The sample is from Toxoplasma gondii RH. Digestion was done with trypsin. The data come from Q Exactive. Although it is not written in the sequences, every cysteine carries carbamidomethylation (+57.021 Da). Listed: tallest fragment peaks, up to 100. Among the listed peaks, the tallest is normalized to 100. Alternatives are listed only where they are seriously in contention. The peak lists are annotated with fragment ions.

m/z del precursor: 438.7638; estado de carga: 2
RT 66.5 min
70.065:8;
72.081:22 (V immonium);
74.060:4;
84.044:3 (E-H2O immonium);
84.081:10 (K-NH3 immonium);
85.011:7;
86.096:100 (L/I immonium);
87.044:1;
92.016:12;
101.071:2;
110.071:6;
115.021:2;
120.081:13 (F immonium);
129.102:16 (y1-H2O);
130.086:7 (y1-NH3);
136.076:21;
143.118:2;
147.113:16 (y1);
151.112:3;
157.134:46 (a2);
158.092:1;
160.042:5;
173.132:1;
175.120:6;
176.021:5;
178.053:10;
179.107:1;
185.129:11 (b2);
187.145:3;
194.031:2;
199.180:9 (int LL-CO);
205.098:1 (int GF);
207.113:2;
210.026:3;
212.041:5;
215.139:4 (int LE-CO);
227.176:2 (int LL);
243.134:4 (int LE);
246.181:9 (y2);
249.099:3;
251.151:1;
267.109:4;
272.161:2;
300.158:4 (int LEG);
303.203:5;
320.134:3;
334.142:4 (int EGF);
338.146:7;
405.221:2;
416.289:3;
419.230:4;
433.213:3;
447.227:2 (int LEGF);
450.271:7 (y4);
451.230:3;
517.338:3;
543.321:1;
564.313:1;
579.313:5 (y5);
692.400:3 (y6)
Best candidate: ALLEGFVK 0.99
Mods: none | Theoretical neutral mass: 875.5117 Da | Explained intensity: 66% | Backbone bonds with an ion: 5 of 7 | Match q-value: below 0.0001 | Taxon: Toxoplasma gondii | Precursor neutral mass: 875.513 Da | Residues the ladder does not order: A1-L2, G5-F6